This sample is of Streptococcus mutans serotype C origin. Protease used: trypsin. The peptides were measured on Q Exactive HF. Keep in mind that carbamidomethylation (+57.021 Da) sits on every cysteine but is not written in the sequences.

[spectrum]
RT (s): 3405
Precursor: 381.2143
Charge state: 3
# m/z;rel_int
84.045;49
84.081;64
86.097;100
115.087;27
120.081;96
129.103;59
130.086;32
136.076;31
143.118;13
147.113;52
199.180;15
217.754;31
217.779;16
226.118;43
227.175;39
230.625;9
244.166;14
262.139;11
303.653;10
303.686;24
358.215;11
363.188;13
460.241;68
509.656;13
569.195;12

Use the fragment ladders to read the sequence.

For the precursor at m/z 381.2143 in charge state 3+, the neutral mass is 1140.621 Da.

Starting from water plus a proton (19.018), the y series reads from the C-terminus:
y1 147.113: +128.095 = K
y2 262.139: +115.026 = D
y3 363.188: +101.049 = T
y4 460.241: +97.053 = P
Last y ion to MH+: 681.39 = a gap of unknown composition

Beginning at a proton (1.007), read the b ions from the N-terminus:
b2 227.175: +226.168 = maybe L/I + L/I
b3 358.215: +131.040 = M

Between the cleavages of b 358.215 and y 460.241, by the precursor mass: 324.18 = a gap of unknown composition

Sequence with mass gaps: [226.168]M[324.18]PTDK.

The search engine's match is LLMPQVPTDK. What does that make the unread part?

Gap 226.168 -> LL (226.168)
Gap 324.18 -> PQV (324.180)
Calculated mass 1140.621 Da; observed 1140.621 Da.

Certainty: 0.99
Peak labels: 84.045 [Imm-Q-NH3], 84.081 [Imm-K-NH3], 86.097 [Imm-L/I], 129.103 [y(1)-H2O], 130.086 [y(1)-NH3], 147.113 [y(1)], 199.180 [a(2)], 226.118 [int PQ], 227.175 [b(2)], 230.625 [y(4)++], 262.139 [y(2)], 358.215 [b(3)], 363.188 [y(3)], 460.241 [y(4)]